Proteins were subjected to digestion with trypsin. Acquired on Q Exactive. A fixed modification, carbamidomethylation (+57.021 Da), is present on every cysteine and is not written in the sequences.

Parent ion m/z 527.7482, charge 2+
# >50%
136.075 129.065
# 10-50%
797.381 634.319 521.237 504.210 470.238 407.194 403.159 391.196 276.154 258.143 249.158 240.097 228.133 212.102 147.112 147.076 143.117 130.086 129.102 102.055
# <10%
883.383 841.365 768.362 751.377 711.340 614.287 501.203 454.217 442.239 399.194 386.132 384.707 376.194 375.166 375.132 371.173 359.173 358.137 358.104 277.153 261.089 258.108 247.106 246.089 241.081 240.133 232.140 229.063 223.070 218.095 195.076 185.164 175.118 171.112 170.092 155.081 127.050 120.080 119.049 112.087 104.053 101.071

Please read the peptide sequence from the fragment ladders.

Precursor neutral mass is 1053.482 Da (m/z 527.7482, charge state 2+).

Reading the y ions from the C-terminus, with water plus a proton (19.018) as the start:
y1 147.112: +128.094 = K
y2 276.154: +129.042 = E
y3 407.194: +131.040 = M
y4 521.237: +114.043 = N
y5 634.319: +113.082 = L/I
y6 797.381: +163.062 = Y
The whole peptide (MH+) lies 257.11 above the last y ion, matching a gap that could be A + W, or E + Q

Sequence with mass gaps: <257.11>YLNMEK. L stands for leucine or isoleucine, which have the same mass.

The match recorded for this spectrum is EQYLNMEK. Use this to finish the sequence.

The gap of 257.11 is EQ, calculated 257.101.
The whole peptide comes to 1053.480 Da, against 1053.482 measured.

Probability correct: 99%
Fragment annotation:
mz,ion
101.07,imm(Q)
102.06,a1
104.05,imm(M)
129.10,y1-H2O
130.09,y1-NH3
136.08,imm(Y)
147.11,y1
218.10,NM-CO internal
228.13,LN internal
240.10,b2-H2O
241.08,b2-NH3
246.09,NM internal
249.16,YL-CO internal
258.11,b2
258.14,y2-H2O
261.09,ME internal
276.15,y2
277.15,YL internal
359.17,LNM internal
375.13,NME internal
391.20,YLN internal
399.19,y6++
403.16,b3-H2O
407.19,y3
454.22,y7-H2O++
504.21,y4-NH3
521.24,y4
634.32,y5
797.38,y6